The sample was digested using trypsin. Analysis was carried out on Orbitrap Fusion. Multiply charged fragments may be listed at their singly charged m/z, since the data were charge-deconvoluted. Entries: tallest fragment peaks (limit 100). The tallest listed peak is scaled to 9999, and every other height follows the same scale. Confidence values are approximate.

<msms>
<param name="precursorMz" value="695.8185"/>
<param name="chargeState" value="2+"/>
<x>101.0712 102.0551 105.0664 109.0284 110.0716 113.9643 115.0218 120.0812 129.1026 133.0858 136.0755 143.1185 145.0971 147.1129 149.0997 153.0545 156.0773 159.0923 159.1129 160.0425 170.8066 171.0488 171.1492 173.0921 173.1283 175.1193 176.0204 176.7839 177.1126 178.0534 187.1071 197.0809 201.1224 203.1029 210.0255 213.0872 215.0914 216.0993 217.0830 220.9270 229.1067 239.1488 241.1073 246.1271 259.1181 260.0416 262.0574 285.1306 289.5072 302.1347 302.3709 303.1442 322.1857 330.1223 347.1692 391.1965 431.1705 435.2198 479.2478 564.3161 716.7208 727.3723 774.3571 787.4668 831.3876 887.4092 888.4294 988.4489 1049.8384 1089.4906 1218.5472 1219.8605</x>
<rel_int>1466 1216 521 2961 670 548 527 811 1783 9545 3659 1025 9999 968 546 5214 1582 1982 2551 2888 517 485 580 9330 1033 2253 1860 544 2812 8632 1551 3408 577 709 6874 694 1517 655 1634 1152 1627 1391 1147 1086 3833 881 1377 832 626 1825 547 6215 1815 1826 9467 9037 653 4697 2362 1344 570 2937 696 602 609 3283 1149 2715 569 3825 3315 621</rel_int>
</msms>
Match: TAETTC[+57.0215]YEIFR (almost certain)
PTMs: carbamidomethylation on C6
Molecular formula: C60H91N15O21S
Calculated monoisotopic mass: 1389.6235 Da
Explained intensity: 28%
Cleavages seen: 8 of 10
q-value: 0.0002
Observed mass: 1389.622 Da
Explained peaks: immonium E at 102.06, immonium F at 120.08, immonium Y at 136.08, a2 at 145.10, b2 at 173.09, y1 at 175.12, b3 at 302.13, y2 at 322.19, y4 at 564.32, y5 at 727.37, y6 at 887.41, y7 at 988.45, y8 at 1089.49, y9 at 1218.55